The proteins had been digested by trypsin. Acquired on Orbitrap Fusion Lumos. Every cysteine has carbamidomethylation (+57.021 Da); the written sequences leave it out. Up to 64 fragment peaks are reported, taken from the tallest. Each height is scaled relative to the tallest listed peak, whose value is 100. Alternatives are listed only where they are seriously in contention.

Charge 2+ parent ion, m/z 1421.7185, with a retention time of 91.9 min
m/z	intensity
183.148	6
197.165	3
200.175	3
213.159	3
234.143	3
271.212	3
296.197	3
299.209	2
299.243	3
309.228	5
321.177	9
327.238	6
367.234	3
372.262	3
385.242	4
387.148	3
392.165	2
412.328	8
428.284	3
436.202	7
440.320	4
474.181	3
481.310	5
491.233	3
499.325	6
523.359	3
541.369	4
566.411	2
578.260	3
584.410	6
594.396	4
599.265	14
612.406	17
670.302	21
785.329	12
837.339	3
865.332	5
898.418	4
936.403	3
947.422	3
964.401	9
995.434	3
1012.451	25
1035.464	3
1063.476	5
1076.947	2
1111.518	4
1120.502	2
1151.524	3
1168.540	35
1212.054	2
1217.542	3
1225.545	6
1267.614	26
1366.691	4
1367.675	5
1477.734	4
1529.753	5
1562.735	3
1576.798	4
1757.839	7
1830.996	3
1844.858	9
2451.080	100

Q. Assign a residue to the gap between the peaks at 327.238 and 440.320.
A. A gap of 113.082 fits leucine or isoleucine (L/I), residue mass 113.084.

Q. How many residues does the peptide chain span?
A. 27 amino acid residues.

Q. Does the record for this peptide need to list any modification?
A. No modification to report.

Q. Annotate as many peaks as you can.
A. [(234.14, "y2"), (321.18, "y3"), (436.20, "y4"), (599.27, "y5"), (670.30, "y6"), (785.33, "y7"), (898.42, "y8"), (1012.45, "y9"), (1111.52, "y10"), (1168.54, "y11"), (1267.61, "y12"), (1366.69, "y13"), (1529.75, "y14"), (1757.84, "y16"), (1844.86, "y17"), (1151.52, "y22++"), (327.24, "b3"), (440.32, "b4"), (541.37, "b5"), (612.41, "b6"), (995.43, "y9-NH3"), (309.23, "b3-H2O"), (523.36, "b5-H2O"), (594.40, "b6-H2O"), (200.18, "a2"), (299.24, "a3"), (412.33, "a4"), (584.41, "a6"), (213.16, "internal VI"), (385.24, "internal VITA"), (387.15, "internal PSSD"), (392.17, "internal PMY"), (474.18, "internal PSSDS"), (491.23, "internal PMYV")]

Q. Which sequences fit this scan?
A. KVVITAPSSDSPMYVVGVNLDAYDSSK
Chance of being right: 99%